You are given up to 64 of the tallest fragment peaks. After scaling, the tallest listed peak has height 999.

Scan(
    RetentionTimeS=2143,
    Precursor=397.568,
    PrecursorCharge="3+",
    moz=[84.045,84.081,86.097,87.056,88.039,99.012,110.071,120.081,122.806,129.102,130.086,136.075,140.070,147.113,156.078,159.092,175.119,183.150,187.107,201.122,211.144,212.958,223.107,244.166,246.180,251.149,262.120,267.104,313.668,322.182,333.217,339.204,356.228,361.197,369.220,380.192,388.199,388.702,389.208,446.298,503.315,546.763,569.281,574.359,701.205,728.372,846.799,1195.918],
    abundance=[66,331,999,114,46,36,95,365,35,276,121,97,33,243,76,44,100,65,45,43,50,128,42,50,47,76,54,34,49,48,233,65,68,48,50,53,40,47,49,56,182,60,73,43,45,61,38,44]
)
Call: KLNFNAGLSVK (confident, 99%)
Share of listed intensity explained: 66% | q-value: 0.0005 | Protein match: Complement component C9 (C9, Q3MHN2) | Position in protein: 230-240 | Protein's organism: Bos taurus | Precursor neutral mass: 1189.682 Da | Residues whose order the peaks leave open: K1-N3, F4-N5
Identified fragments: 84.081 -> imm. K-NH3, 86.097 -> imm. L/I, 87.056 -> imm. N, 120.081 -> imm. F, 129.102 -> y1-H2O, 130.086 -> y1-NH3, 147.113 -> y1, 187.107 -> int SV, 201.122 -> int LS, 246.180 -> y2, 262.120 -> int NF, 333.217 -> y3, 339.204 -> b3-NH3, 356.228 -> b3, 446.298 -> y4, 503.315 -> y5, 574.359 -> y6, 728.372 -> b7-NH3

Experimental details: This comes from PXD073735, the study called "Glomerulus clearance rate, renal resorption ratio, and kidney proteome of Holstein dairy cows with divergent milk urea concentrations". Taxon: Bos taurus. The sample: strain: German Holstein; material: kidney cortex and medulla; medium: total mixed ration, 15% crude protein. Protease for the digest: trypsin. Note that the instrument was Q Exactive HF.